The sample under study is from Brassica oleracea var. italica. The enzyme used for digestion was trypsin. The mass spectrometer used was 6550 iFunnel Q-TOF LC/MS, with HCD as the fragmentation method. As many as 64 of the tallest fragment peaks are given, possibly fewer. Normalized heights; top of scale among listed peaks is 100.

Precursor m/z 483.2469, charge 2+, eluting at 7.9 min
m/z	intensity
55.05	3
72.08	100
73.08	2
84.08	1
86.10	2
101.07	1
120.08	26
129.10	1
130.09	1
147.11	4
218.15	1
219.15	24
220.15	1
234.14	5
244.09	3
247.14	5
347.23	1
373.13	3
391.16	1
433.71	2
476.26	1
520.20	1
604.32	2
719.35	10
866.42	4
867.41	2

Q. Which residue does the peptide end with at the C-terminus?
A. That is lysine (K).

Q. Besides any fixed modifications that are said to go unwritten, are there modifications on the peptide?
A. No.

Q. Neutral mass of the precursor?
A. 964.479 Da. Working: subtract the proton mass 1.00728 from the m/z, then multiply by 2.

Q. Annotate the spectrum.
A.
y(1) +K 147.11
y(2) +S 234.14
y(3) +I 347.23
y(4) +E 476.26
y(5) +Q 604.32
y(6) +D 719.35
y(7) +F 866.42
y(7)²⁺ 433.71
b(2) +VF 247.14
y(1)-H2O 129.10
y(1)-NH3 130.09
a(2) 219.15
internal DQ 244.09
internal DQE 373.13
internal FDQE 520.20
imm. V 72.08
imm. K-NH3 84.08
imm. L/I 86.10
imm. F 120.08
imm. V isotope 73.08

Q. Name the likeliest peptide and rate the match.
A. VFDQEISK
Confidence in the match: 99%